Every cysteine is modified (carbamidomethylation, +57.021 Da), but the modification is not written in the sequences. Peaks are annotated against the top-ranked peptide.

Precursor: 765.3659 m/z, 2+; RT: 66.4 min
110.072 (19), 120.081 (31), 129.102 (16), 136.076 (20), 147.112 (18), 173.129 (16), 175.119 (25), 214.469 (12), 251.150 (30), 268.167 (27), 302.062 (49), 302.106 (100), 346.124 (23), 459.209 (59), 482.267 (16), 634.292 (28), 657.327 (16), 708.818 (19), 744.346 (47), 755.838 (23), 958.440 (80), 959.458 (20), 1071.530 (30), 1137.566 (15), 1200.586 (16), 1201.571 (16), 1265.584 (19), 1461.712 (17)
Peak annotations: 175.119 is y1 | 744.346 is y6 | 958.440 is y8 | 1071.530 is y9 | 1200.586 is y10 | 708.818 is y12++ | 459.209 is b4 | 173.129 is a2 | 346.124 is int SEE | 110.072 is imm H
Proposed peptide: ISEEIDVSHVMDR (confident)
Formula: C63H104N18O24S
Calculated mass: 1528.7192 Da
Error: -1.2 ppm
Bond coverage: 6 of 12
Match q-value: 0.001

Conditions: The sample was taken from Arabidopsis thaliana. The protease here was trypsin. Peptides were fragmented with HCD and the spectra were recorded on Q Exactive HF.